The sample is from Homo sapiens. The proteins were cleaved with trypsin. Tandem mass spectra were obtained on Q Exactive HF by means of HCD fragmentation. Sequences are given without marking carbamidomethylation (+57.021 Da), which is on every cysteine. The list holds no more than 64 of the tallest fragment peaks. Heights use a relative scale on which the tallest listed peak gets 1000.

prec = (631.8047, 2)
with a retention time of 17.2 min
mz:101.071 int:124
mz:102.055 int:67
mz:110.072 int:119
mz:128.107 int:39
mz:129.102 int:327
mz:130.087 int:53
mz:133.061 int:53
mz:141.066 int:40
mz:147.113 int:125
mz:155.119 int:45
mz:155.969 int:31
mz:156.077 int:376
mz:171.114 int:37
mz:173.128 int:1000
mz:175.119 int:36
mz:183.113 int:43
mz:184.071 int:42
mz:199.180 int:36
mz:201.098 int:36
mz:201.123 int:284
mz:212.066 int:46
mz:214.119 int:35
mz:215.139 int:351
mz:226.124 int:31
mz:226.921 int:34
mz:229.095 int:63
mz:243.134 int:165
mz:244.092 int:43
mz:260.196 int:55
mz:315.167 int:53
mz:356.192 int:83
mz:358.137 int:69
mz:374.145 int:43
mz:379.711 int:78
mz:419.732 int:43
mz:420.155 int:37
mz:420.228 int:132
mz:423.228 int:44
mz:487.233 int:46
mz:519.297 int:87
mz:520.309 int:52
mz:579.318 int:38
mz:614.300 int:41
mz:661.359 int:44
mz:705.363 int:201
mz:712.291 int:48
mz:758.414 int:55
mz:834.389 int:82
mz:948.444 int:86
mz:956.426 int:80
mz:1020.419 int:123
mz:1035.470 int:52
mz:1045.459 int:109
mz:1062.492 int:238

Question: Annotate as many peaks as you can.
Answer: 147.113 [y1 +K], 260.196 [y2 +I], 420.228 [y3 +C], 519.297 [y4 +V], 705.363 [y6 +GE], 948.444 [y8 +NE], 1062.492 [y9 +N], 201.123 [b2 +TV], 315.167 [b3 +N], 129.102 [y1-H2O], 130.087 [y1-NH3], 1045.459 [y9-NH3], 183.113 [b2-H2O], 173.128 [a2], 201.098 [int. NN-CO], 214.119 [int. VN], 229.095 [int. NN], 244.092 [int. NE], 358.137 [int. NNE], 102.055 [imm E]

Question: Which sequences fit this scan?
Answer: TVNNEGEVCIK
Probability: 0.99

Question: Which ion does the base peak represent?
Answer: m/z 173.128: a2, the first 2 residues (TV), charge 1+, minus CO.